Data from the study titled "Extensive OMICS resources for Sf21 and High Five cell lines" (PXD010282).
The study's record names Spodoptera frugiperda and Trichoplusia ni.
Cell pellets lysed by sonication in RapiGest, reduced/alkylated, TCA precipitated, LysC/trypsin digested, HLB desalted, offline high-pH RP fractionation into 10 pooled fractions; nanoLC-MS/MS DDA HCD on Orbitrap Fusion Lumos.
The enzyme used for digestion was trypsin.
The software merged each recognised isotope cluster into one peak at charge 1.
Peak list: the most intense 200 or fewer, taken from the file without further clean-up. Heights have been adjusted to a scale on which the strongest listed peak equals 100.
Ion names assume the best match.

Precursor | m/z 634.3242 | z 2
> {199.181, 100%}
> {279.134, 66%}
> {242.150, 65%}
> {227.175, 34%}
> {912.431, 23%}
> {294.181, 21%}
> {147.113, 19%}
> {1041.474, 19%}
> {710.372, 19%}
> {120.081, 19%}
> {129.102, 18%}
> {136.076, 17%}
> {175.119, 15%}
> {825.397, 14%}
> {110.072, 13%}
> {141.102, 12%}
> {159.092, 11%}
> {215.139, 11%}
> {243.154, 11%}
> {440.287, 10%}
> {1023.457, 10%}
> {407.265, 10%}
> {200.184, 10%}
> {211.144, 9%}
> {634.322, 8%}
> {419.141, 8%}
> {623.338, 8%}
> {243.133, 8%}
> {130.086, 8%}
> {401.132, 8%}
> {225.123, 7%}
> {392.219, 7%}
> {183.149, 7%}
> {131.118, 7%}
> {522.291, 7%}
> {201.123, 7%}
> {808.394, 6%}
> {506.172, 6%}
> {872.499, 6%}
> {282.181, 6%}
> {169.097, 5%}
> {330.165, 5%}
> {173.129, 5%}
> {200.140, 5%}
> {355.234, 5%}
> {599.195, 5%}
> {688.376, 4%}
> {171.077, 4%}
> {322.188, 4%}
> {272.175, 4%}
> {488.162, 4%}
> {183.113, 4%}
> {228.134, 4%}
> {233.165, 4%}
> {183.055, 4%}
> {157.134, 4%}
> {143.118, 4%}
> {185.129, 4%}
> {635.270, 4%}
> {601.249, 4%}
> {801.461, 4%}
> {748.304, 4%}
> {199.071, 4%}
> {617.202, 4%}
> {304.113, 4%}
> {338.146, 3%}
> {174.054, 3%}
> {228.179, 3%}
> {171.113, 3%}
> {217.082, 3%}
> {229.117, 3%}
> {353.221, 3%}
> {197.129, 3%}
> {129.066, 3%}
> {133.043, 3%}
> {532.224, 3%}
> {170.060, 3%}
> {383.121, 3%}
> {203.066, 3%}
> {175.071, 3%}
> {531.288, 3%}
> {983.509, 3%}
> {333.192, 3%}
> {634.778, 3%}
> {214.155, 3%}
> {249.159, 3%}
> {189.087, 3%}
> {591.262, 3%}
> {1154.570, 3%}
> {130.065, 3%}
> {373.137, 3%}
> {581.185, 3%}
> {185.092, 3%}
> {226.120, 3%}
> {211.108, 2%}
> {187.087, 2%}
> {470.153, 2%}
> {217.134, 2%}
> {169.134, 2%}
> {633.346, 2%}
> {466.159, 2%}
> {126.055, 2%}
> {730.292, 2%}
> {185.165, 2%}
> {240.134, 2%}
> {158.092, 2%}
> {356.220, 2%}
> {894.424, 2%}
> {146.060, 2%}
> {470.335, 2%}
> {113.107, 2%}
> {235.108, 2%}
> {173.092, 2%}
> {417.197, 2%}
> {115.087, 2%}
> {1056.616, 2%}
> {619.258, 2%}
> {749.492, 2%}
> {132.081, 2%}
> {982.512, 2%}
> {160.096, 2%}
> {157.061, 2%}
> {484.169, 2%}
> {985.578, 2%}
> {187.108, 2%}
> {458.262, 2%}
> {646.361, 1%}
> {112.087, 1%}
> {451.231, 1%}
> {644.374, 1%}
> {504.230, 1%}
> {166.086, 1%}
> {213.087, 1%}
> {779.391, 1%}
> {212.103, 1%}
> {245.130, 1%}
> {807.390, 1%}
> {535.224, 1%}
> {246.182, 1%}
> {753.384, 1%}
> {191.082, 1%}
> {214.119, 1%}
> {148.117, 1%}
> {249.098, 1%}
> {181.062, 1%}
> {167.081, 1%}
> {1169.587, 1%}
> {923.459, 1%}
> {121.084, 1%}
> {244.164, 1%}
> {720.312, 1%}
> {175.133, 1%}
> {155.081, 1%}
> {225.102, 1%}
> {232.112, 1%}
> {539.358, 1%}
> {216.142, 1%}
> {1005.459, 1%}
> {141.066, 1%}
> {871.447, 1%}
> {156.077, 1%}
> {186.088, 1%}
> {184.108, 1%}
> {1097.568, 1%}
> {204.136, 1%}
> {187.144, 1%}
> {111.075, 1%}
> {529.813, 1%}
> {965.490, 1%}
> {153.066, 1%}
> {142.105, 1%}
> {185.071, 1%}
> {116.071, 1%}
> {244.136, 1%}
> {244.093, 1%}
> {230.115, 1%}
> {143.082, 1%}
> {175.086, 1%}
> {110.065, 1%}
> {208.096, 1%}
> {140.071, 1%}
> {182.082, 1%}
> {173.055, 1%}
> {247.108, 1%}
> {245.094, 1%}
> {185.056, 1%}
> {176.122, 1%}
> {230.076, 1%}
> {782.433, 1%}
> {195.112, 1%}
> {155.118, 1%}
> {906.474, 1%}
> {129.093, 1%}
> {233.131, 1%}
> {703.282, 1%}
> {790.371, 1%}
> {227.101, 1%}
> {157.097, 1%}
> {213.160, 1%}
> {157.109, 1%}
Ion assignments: 120.081 [immonium F], 121.084 [immonium F M+1], 129.102 [y1-H2O], 130.086 [y1-NH3], 147.113 [y1], 148.117 [y1 M+1], 199.181 [a2], 200.184 [a2 M+1], 227.175 [b2], 228.179 [b2 M+1], 294.181 [y2], 304.113 [internal-N[Deamidated]ST], 330.165 [internal-LES], 356.220 [b3], 407.265 [y3], 417.197 [internal-STDI], 419.141 [internal-ESN[Deamidated]S], 522.291 [y4], 623.338 [y5], 634.322 [precursor(2+)], 710.372 [y6], 807.390 [y7-H2O], 825.397 [y7], 894.424 [y8-H2O], 912.431 [y8], 1023.457 [y9-H2O], 1041.474 [y9]
Candidate sequences:
1. LLESN[Deamidated]STDIFK, probability 0.99
PTMs: deamidation on N5
Theoretical neutral mass: 1266.6343 Da
Precursor error: -0.4 ppm
Explained intensity: 38%
Residues whose order the peaks leave open: none